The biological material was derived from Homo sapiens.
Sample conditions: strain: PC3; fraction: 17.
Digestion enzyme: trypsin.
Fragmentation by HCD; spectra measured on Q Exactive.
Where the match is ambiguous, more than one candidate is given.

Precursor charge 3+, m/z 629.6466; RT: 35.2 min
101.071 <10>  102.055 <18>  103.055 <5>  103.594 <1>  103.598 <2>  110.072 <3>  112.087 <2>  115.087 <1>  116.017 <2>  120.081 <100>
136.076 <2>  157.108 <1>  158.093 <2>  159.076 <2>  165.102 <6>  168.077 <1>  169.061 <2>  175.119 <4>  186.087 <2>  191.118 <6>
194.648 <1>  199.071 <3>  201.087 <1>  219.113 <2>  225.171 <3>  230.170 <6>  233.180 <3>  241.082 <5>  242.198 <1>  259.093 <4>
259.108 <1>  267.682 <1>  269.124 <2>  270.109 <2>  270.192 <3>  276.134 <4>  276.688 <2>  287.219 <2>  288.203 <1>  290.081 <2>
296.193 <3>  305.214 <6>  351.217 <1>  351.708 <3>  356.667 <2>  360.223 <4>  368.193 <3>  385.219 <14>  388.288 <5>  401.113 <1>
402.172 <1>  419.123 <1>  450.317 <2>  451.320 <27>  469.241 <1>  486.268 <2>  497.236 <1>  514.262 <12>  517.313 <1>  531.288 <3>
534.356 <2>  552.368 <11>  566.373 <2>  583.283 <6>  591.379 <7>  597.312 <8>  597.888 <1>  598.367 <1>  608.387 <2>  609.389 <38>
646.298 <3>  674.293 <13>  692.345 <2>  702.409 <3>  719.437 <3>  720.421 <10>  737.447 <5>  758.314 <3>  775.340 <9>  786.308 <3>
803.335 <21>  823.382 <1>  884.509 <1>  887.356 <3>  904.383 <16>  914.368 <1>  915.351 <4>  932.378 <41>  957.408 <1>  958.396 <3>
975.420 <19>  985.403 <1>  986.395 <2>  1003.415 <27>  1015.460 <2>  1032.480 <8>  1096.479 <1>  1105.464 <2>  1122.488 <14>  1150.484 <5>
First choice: RLDEC[Carbamidomethyl]EEAFQGTK[TMTpro] - firm
Modified residues: carbamidomethylation on C5 and a TMTpro tag on K13
Elemental formula: C73[13C]7H128N20[15N]2O28S
Monoisotopic mass: 1885.9165 Da
Cleavages seen: 11 of 12
From protein: Proteasome activator complex subunit 3 (PSME3, P61289)
Residues: 88-100
Species: Homo sapiens
Stretches of unproven order: R1-L2
Identified fragments:
120.081 → imm. F
932.378 → b7+
609.389 → y3+
1003.415 → b8+
451.320 → y1+
803.335 → b6+
975.420 → a8+
102.055 → imm. E
904.383 → a7+
1122.488 → a9+
385.219 → b3+
674.293 → b5+
514.262 → b4+
552.368 → y2+
101.071 → imm. Q
720.421 → y4-NH3+
775.340 → a6+
591.379 → y3-H2O+
305.214 → tag ion
191.118 → AF-CO internal
1150.484 → b9+
241.082 → EE-H2O internal
737.447 → y4+
276.134 → FQ internal
915.351 → b7-NH3+
360.223 → y4-H2O++
259.093 → EE internal
270.192 → b2+
719.437 → y4-H2O+
646.298 → a5+
296.193 → y3-H2O++
368.193 → b3-NH3+
786.308 → b6-NH3+
219.113 → AF internal
158.093 → QG-CO internal
986.395 → b8-NH3+
186.087 → QG internal
534.356 → y2-H2O+
290.081 → EC[Carbamidomethyl] internal
112.087 → imm. R-NH3
159.076 → GT internal
276.688 → y2++
486.268 → a4+
267.682 → y2-H2O++
985.403 → b8-H2O+
914.368 → b7-H2O+
402.172 → b6++
419.123 → EC[Carbamidomethyl]E internal
497.236 → b4-NH3+
884.509 → y5+
401.113 → EC[Carbamidomethyl]E-H2O internal
201.087 → EA internal
242.198 → a2+